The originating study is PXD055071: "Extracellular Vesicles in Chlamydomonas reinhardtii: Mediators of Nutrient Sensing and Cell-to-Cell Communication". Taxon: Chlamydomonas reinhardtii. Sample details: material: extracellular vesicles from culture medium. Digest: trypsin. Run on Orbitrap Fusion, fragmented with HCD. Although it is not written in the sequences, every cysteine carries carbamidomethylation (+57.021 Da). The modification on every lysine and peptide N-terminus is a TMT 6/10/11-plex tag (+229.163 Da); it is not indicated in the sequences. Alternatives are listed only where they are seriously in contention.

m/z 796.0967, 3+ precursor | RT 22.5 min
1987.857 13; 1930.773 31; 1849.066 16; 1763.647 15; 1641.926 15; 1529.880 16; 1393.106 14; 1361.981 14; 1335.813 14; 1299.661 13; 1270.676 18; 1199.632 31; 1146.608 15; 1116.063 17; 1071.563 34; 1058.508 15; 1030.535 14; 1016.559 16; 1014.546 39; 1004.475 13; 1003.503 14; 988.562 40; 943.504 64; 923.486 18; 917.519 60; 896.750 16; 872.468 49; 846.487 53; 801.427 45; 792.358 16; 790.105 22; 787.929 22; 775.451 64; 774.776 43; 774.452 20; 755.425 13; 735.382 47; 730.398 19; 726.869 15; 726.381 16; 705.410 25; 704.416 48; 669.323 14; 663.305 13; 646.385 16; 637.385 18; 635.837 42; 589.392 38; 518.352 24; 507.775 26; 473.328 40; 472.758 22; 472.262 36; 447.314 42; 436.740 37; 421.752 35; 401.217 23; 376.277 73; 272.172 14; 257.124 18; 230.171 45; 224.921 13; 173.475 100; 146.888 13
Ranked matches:
1) AQETAAAAAGQAQAAAADAAAK: 0.99
Chemical formula: C94[13C]8H170N28[15N]2O35 | Mass error: +1.2 ppm | Explained intensity: 46% | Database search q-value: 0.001 | From protein: ADP-ribosylglycohydrolase (CHLRE_11g477950v5, A0A2K3D8I0) | Protein positions: 830-851 | Taxon: Chlamydomonas reinhardtii | Observed mass: 2385.268 Da | Order taken from the database: A1-A5
Fragment ions: whole tag (230.171); internal AGQ (257.124); y1 (376.277); y2 (447.314); y3 (518.352); y4 (589.392); y5 (704.416); b5 (730.398); y6 (775.451); precursor-H2O³⁺ (790.105); b6 (801.427); y7 (846.487); b7 (872.468); y8 (917.519); b8 (943.504); y9 (988.562); b9 (1014.546); b10 (1071.563); b11 (1199.632); b12 (1270.676)